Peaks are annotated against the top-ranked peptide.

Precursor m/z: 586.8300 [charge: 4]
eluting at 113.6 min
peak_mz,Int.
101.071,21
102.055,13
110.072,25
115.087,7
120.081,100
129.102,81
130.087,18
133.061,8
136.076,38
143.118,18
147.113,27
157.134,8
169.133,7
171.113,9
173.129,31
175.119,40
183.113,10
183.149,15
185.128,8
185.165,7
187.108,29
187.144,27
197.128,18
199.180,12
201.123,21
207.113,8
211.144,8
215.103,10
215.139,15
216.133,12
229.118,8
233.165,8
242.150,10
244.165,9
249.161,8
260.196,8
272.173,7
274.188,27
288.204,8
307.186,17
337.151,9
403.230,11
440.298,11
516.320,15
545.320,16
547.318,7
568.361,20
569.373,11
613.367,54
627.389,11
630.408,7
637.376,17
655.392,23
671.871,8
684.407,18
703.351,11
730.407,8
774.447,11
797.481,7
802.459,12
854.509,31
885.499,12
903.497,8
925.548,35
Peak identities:
175.119  y1
274.188  y2
403.230  y3
516.320  y4
613.367  y5
307.186  y5^2+
684.407  y6
797.481  y7
854.509  y8
925.548  y9
671.871  y13^2+
440.298  b4
568.361  b5
655.392  b6
802.459  b7
903.497  b8
637.376  b6-H2O
885.499  b8-H2O
143.118  internal-GL-CO
157.134  internal-LA-CO
171.113  internal-GL
173.129  internal-TV-CO
183.113  internal-TV-H2O
183.149  internal-PL-CO
185.128  internal-LA
187.108  internal-VD-CO
201.123  internal-TV
211.144  internal-PL
215.103  internal-VD
216.133  internal-SK
229.118  internal-EV
242.150  internal-LQ
101.071  imm. Q
102.055  imm. E
120.081  imm. F
Top candidate: ARVLQSFTVDSSKAGLAPLEVR, high
Elemental formula: C103H174N30O32 | Explained intensity: 61% | Neutral mass: 2343.291 Da | Residues whose order the peaks leave open: A1-L4, D10-K13

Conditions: Sample source (organism): Homo sapiens. Sample conditions: strain: primary human umbilical vein endothelial cells (HUVEC); material: cells; extract: nuclear protein fraction; treatment: untreated control; method: Q Exactive, data-dependent label-free. Protease for the digest: trypsin. Note that fragmentation was by HCD.